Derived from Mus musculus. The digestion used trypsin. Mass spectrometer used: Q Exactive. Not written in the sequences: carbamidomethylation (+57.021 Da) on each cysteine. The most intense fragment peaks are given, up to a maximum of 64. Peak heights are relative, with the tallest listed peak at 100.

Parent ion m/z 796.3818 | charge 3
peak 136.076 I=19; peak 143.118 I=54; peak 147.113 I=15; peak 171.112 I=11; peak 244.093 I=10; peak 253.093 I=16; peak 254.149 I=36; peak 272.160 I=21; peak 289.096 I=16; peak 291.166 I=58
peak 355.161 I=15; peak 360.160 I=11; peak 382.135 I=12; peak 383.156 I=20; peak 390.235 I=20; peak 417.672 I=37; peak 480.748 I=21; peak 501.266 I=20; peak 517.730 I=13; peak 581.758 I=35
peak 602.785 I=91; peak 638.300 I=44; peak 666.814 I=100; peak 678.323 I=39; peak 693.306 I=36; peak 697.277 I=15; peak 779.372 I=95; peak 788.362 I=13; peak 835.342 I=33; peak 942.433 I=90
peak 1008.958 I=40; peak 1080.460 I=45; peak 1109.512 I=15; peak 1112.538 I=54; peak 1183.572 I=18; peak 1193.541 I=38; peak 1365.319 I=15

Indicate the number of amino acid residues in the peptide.
The peptide is 22 residues long.

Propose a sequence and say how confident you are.
GLTVHDLSHEDAGLYTCQVGSK
ID confidence: 99%

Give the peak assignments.
- 666.814: b13^2
- 779.372: y7
- 602.785: b11^2
- 942.433: y8
- 291.166: y3
- 143.118: a2
- 1112.538: y10
- 638.300: b12^2
- 1008.958: y18^2
- 678.323: y6
- 254.149: b3-H2O
- 480.748: b9^2
- 272.160: b3
- 390.235: y4
- 501.266: y5-NH3
- 136.076: imm Y
- 1183.572: y11
- 253.093: int. HD
- 289.096: int. CQ
- 147.113: y1
- 382.135: int. HED
- 171.112: b2
- 244.093: int. DAG

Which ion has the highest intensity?
Ion: b13^2. m/z: 666.814. Corresponds to the first 13 residues (GLTVHDLSHEDAG), charge 2+.

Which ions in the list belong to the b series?
b2, b3, b9, b11, b12 and b13.

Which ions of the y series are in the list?
y1, y3, y4, y6, y7, y8, y10, y11 and y18.

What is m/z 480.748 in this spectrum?
The identity of the m/z 480.748 peak is b9^2: the first 9 residues (GLTVHDLSH), charge 2+.